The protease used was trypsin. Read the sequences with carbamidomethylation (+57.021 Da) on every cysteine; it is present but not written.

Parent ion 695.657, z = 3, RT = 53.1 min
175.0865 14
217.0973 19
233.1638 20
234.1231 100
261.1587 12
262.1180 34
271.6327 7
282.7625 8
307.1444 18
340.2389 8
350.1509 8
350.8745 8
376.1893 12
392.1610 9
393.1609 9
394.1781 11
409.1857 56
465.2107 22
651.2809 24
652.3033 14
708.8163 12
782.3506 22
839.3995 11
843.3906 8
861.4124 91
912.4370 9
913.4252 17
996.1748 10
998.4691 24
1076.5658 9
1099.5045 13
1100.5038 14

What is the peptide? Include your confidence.
NFFLFDMATHPIADASCK, probability 99%

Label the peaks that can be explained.
307.14 [y2] | 394.18 [y3] | 465.21 [y4] | 651.28 [y6] | 861.41 [y8] | 998.47 [y9] | 1099.50 [y10] | 708.82 [y13^2] | 782.35 [y14^2] | 912.44 [y16^2] | 262.12 [b2] | 409.19 [b3] | 843.39 [y8-H2O] | 392.16 [b3-NH3] | 652.30 [b5-NH3] | 234.12 [a2] | 233.16 [int(FL-CO)] | 261.16 [int(FL)] | 376.19 [int(LFD)] | 1100.50 [y10 13C]

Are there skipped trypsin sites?
There are none.